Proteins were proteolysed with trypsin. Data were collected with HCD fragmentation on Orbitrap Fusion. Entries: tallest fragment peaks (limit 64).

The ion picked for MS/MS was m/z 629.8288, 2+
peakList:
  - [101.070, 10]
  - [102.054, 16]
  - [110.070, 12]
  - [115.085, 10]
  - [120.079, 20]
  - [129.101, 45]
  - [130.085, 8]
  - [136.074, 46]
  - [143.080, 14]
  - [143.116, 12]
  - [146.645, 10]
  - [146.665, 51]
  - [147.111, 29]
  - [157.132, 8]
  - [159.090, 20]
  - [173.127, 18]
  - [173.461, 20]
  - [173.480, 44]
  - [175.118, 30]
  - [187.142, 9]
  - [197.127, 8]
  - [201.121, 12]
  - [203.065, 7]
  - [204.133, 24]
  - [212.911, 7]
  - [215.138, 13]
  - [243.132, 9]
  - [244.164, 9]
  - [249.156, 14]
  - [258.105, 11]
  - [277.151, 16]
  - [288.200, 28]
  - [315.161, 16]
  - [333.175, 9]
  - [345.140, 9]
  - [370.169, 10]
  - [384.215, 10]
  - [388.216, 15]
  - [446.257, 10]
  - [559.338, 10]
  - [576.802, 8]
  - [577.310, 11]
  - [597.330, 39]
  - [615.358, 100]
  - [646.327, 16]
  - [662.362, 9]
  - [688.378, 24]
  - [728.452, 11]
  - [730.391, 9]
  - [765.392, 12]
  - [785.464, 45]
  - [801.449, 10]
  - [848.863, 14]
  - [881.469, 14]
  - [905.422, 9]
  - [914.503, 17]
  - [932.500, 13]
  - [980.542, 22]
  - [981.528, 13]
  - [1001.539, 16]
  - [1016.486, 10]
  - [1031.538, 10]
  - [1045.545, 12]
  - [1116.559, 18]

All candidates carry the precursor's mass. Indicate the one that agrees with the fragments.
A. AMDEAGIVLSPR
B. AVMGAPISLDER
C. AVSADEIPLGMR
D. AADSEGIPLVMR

D, peptide AADSEGIPLVMR.

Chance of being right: 99%
Peak assignments: 615.358 (y5), 785.464 (y7), 175.118 (y1), 1116.559 (y10), 914.503 (y8), 102.054 (imm(E)), 1001.539 (y9), 143.080 (b2), 728.452 (y6), 258.105 (b3), 115.085 (a2), 345.140 (b4)
Likely also present: WDTEDKVSHVSTGGGASLELLEGK, 4+, precursor 629.56. Ions: 147.111 (y1), 204.133 (y2), 333.175 (y3), 446.257 (y4), 559.338 (y5), 688.378 (y6)